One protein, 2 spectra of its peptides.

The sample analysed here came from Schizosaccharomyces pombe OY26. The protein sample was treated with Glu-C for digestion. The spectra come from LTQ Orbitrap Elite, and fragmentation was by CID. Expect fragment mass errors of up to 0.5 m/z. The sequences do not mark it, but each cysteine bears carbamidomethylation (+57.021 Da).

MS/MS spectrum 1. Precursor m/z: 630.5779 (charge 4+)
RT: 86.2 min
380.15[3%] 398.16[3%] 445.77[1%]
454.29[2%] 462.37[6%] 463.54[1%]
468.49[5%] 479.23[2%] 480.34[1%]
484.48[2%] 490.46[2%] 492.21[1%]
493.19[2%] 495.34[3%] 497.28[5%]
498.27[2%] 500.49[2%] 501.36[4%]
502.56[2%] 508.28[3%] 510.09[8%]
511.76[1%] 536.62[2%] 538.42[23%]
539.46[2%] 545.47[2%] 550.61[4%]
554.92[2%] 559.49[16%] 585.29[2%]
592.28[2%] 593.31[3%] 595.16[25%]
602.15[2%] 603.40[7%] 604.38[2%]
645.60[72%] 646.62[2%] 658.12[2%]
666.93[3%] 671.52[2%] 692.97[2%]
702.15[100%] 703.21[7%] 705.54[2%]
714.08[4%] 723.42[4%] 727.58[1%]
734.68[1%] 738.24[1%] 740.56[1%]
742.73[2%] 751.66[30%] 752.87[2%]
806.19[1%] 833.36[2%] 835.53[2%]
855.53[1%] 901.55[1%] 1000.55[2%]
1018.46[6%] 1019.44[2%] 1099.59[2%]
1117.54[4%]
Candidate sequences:
#1 KSYELPDGQVITIGNERFRAPE: very high
Identified fragments:
538.42: y9++
595.16: y10++
645.60: y11++
702.15: y12++
508.28: b4
1117.54: b10
559.49: b10++
454.29: y4-H2O
1099.59: b10-H2O
510.09: b9++ or y8++
751.66: y13++ or b14++

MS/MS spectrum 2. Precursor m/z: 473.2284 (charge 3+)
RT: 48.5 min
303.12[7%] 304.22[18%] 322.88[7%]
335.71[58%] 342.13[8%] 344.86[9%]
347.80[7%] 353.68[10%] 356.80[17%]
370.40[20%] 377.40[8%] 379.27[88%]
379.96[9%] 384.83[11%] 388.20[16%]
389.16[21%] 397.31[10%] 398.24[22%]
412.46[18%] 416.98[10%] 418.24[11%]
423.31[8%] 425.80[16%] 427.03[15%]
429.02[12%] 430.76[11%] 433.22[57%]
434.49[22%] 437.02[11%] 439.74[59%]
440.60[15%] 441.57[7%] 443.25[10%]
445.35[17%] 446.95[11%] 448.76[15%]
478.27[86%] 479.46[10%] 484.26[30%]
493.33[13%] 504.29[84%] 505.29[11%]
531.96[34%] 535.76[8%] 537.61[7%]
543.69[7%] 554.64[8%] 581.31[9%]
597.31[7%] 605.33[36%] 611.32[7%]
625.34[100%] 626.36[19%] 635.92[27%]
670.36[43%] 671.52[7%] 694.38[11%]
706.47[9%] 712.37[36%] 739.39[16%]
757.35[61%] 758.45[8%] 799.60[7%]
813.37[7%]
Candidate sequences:
#1 RGYTFSTTAERE: very high
Identified fragments:
304.22: y2
433.22: y3
504.29: y4
605.33: y5
303.12: y5++
353.68: y6++
397.31: y7++
478.27: b4
625.34: b5
712.37: b6
356.80: b6++
813.37: b7
493.33: b9++
635.92: b11++
694.38: b6-H2O
347.80: b6-H2O++
597.31: a5
479.46: b4 isotope
505.29: y4 isotope
626.36: b5 isotope

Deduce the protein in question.
Actin (act1, P10989).

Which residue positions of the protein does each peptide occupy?
RGYTFSTTAERE (196-207), KSYELPDGQVITIGNERFRAPE (238-259).

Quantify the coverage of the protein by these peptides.
Covered: 34 of 375 residues = 9%.